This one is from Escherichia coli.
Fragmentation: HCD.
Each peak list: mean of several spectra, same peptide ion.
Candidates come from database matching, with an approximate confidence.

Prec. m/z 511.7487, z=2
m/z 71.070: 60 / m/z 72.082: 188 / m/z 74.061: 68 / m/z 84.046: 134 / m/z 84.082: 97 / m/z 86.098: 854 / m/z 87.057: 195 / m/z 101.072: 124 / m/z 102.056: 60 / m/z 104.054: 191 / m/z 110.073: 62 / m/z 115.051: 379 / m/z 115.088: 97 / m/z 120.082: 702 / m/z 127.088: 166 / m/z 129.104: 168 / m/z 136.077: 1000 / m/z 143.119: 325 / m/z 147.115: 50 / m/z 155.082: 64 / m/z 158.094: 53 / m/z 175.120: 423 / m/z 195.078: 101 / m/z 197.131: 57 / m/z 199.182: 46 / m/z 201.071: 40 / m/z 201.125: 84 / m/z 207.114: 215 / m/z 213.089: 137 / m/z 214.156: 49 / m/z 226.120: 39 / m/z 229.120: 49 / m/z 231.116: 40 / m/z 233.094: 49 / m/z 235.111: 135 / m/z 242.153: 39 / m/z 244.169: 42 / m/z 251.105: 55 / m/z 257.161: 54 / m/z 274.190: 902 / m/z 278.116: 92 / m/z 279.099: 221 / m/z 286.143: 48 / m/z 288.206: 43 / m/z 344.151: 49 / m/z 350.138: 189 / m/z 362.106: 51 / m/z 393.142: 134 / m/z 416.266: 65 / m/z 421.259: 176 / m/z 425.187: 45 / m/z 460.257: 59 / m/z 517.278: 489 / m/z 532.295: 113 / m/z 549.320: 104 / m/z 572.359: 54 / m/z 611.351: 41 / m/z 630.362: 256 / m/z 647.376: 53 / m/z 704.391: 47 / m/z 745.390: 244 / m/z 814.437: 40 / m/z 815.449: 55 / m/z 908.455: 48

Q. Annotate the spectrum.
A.
immonium V	72.082
immonium L/I	86.098
a1	87.057
b1	115.051
immonium Y	136.077
y1-NH3	158.094
y1	175.120
int. DL-CO	201.125
int. DL	229.120
int. LGA	242.153
int. YD-CO	251.105
y2-NH3	257.161
y2	274.190
b2	278.116
int. YD	279.099
int. DLG	286.143
b3	393.142
y4	460.257
y5	517.278
y6	630.362
y7	745.390
y8	908.455

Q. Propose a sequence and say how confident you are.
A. [+43.0058]-AYDLGADVR (firm)

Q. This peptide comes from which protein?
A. DNA-directed RNA polymerase subunit beta (rpoB, P0A8V2), residues 1148 to 1156.

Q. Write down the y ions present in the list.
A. y1, y2, y4, y5, y6, y7 and y8.